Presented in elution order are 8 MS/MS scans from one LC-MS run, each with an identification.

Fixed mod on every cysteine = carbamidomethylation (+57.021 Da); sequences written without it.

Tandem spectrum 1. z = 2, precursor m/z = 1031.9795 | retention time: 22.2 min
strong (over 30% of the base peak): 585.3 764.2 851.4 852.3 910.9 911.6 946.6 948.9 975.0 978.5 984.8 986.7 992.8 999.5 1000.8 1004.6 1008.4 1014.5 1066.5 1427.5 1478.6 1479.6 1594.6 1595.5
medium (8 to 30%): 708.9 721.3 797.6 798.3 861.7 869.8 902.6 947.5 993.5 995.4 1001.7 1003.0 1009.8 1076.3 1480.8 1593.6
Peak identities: b6+ at 585.3, y7+ at 764.2, y15++ at 797.6, y8+ at 851.4, y17++ at 861.7, y18++ at 910.9, y10+ at 1066.5, b14+ at 1427.5, y14+ at 1478.6, y14+ iso1 at 1479.6, y15+ at 1593.6
Rank 1: IEVGADPNSNSQSQTETSAK [good, 90%]
Monoisotopic mass: 2061.9451 Da
Bonds covered: 8 of 19

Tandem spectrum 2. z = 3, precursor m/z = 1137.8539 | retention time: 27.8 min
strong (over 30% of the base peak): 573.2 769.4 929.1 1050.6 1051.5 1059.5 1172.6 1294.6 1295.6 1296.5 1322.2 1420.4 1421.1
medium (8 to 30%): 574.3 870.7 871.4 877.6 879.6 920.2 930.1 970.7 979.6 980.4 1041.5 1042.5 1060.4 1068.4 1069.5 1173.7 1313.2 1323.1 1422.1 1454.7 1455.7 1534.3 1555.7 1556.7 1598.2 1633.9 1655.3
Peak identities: y5+ at 573.2, y5+ iso1 at 574.3, y7+ at 769.4, b15-H2O++ or y8+ at 870.7, y16++ at 877.6, b15++ at 879.6, b16-H2O++ at 920.2, b16++ at 929.1, b17-H2O++ at 970.7, b17++ at 979.6, b18++ at 1059.5, y10+ at 1068.4, b20++ at 1172.6, y12+ at 1294.6, y12+ iso1 at 1295.6, b23-H2O++ at 1313.2, b23++ at 1322.2, b25++ at 1420.4, y13+ at 1454.7, y13+ iso1 at 1455.7, y27++ at 1534.3, y14+ at 1555.7, y14+ iso1 at 1556.7
Rank 1: EQSEPDNRDEEESIVVTCPEPTTPVPEEAK [good, 90%]
Monoisotopic mass: 3410.5308 Da
Bonds covered: 9 of 29

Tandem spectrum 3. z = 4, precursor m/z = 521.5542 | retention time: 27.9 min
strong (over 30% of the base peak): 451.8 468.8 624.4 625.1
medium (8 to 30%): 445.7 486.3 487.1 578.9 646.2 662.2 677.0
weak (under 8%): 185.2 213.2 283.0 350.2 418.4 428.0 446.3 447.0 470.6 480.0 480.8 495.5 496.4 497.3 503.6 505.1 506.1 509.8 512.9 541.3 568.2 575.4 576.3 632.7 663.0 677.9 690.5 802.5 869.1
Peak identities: a2+ at 185.2, b2+ at 213.2, b3+ at 350.2, y11++ at 568.2, y5+ at 575.4, b5+ at 576.3, y16+++ at 578.9, y17+++ at 624.4, y6+ at 646.2, y18+++ at 662.2, y13++ at 690.5, b16++ at 869.1
Rank 1: VLHLLKDEVPHGVAVEVTK [firm, 99%]
Monoisotopic mass: 2082.1837 Da
Bonds covered: 9 of 18

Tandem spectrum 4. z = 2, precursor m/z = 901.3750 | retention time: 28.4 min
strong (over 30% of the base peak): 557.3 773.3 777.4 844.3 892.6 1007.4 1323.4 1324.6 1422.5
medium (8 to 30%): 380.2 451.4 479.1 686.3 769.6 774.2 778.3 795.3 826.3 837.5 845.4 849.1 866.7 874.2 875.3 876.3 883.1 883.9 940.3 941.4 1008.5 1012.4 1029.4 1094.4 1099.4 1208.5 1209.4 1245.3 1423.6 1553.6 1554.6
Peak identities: b3+ at 380.2, b4+ at 479.1, y4+ at 557.3, y5+ at 686.3, y6+ at 773.3, y6+ iso1 at 774.2, y13++ at 777.4, b7+ at 795.3, y7-H2O+ at 826.3, y7+ at 844.3, y7+ iso1 at 845.4, p-H2O++ at 892.6, b8-H2O+ at 940.3, b8-NH3+ at 941.4, y8+ at 1007.4, y8+ iso1 at 1008.5, b9-NH3+ at 1012.4, b9+ at 1029.4, y9+ at 1094.4, b10-NH3+ at 1099.4, y10+ at 1208.5, y10+ iso1 at 1209.4, y11+ at 1323.4, y11+ iso1 at 1324.6, y12+ at 1422.5, y12+ iso1 at 1423.6, y13+ at 1553.6, y13+ iso1 at 1554.6
Rank 1: TFMVDNSYASECYSK [firm, 99%]
Monoisotopic mass: 1800.7335 Da
Bonds covered: 10 of 14

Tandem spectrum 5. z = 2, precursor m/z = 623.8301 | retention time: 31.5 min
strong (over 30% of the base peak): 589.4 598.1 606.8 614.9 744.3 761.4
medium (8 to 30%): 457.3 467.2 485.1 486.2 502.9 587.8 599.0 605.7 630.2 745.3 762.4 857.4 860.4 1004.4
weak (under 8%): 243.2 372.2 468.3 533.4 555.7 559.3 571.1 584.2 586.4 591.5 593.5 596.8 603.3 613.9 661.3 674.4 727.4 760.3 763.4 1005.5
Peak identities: b5+ at 486.2, y5+ at 559.3, p-H2O++ at 614.9, y6+ at 674.4, y7+ at 761.4, y8+ at 860.4
Rank 1: IGDTVSDILEGK [good, 90%]
Monoisotopic mass: 1245.6452 Da
Bonds covered: 4 of 11

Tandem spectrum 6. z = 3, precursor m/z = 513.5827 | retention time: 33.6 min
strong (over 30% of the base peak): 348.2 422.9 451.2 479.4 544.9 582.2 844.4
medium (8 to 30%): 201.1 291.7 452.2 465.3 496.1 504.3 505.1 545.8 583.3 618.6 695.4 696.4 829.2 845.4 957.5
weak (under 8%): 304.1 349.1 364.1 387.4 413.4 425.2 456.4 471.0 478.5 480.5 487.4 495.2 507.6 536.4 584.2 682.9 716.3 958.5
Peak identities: y4++ at 291.7, y2+ at 304.1, y5++ at 348.2, b6++ at 387.4, b7++ at 422.9, y3+ at 451.2, y3+ iso1 at 452.2, b8++ at 479.4, p-H2O+++ at 507.6, b9++ at 544.9, y4+ at 582.2, y4+ iso1 at 583.3, b10++ at 618.6, b11++ at 682.9, y5+ at 695.4, b7+ at 844.4, b7+ iso1 at 845.4, b8+ at 957.5, b8+ iso1 at 958.5
Rank 1: KDVEDWAIMFER [firm, 99%]
Monoisotopic mass: 1537.7235 Da
Bonds covered: 6 of 11

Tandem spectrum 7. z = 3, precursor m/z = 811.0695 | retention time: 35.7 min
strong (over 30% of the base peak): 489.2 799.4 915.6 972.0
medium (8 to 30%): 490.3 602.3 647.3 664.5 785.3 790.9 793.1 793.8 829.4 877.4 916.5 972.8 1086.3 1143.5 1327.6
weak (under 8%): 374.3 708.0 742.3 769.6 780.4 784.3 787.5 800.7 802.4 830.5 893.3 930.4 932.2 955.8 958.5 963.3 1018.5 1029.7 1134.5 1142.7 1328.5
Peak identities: y3+ at 374.3, y4+ at 489.2, y4+ iso1 at 490.3, y5+ at 602.3, b6+ at 647.3, b12++ at 664.5, b13++ at 708.0, b14-H2O++ at 742.3, b15-H2O++ at 793.1, y7+ at 829.4, y7+ iso1 at 830.5, b8+ at 877.4, b17++ at 915.6, y8+ at 930.4, b18++ at 972.0, b19++ at 1029.7, b20++ at 1086.3, b21++ at 1143.5, b12+ at 1327.6, b12+ iso1 at 1328.5
Rank 1: LTGEFVTEYTDASSTNLLDLNK [good, 90%]
Monoisotopic mass: 2430.1802 Da
Bonds covered: 11 of 21

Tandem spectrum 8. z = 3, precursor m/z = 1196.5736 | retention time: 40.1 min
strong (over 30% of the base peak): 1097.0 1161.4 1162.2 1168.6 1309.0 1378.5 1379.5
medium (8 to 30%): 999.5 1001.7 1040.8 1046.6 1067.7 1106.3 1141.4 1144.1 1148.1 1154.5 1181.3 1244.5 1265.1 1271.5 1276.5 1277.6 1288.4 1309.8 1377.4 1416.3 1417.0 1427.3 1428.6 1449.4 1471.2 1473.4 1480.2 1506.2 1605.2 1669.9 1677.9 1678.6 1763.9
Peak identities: y9+ at 1046.6, b21-H2O++ at 1097.0, b21++ at 1106.3, y10+ at 1161.4, y10+ iso1 at 1162.2, b24++ at 1271.5, y11+ at 1276.5, y11+ iso1 at 1277.6, y12+ at 1377.4, b27++ at 1449.4, b28++ at 1506.2, b31++ at 1677.9
Rank 1: VHM[Oxidation]VDCPIVEGAFAGVVQATITDDPEEIMNVSK [good, 90%]
Monoisotopic mass: 3586.6994 Da
Bonds covered: 7 of 32

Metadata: Sample from Eubacterium limosum. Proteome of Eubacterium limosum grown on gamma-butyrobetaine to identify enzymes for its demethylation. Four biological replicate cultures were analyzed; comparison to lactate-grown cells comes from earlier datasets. The sample: strain: ATCC 8486; genome: CP019962.1; material: cells; treatment: gamma-butyrobetaine as growth substrate; dose: 50 mM; medium: defined anaerobic low salt medium. Digestion: trypsin. The mass spectrometer was Orbitrap Fusion. Low-resolution MS/MS; allow 0.5 m/z on fragment masses.